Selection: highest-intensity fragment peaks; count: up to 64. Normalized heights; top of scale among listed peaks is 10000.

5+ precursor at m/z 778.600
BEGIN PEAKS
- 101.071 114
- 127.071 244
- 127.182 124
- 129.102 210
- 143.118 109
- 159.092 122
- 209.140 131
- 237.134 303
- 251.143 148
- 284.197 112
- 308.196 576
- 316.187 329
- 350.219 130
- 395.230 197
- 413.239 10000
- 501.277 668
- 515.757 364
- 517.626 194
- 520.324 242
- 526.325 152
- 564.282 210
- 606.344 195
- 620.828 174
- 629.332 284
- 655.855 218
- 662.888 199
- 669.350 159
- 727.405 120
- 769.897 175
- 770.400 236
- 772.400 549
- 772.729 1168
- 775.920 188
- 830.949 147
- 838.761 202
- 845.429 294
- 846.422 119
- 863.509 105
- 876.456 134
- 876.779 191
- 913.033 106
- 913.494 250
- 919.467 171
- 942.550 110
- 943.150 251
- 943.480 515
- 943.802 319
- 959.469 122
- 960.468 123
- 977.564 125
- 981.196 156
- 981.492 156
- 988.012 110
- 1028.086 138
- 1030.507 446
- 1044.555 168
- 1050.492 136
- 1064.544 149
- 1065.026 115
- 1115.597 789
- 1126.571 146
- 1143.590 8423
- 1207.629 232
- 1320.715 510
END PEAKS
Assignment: VTNWTLLRDQTTDAGHQALKAPADWSVNGIQPAGTR, probability 60%
Precursor neutral mass: 3887.964 Da
What each peak is:
y5 501.277
y6 629.332
y9 913.494
b11-H2O++ 655.855
y5++ 251.143
b17-H2O++ 960.468
Imm-W 159.092
Imm-Q 101.071
Probably mixed in: GQAFRDAVNALPPLS, 2+, precursor 778.42. Ions: y3 316.187, y4 413.239, y5 526.325, b8 845.429, b9 959.469, b10 1030.507, b11 1143.590

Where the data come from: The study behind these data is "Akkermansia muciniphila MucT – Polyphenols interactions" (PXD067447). The specimen is from Akkermansia muciniphila ATCC BAA-835. Sample details: strain: MucT (ATCC BAA-835); material: cells; medium: basal medium; treatment: vehicle control; time: 12 h. Proteolysis: trypsin. Instrument and fragmentation method: Orbitrap Exploris 480, HCD.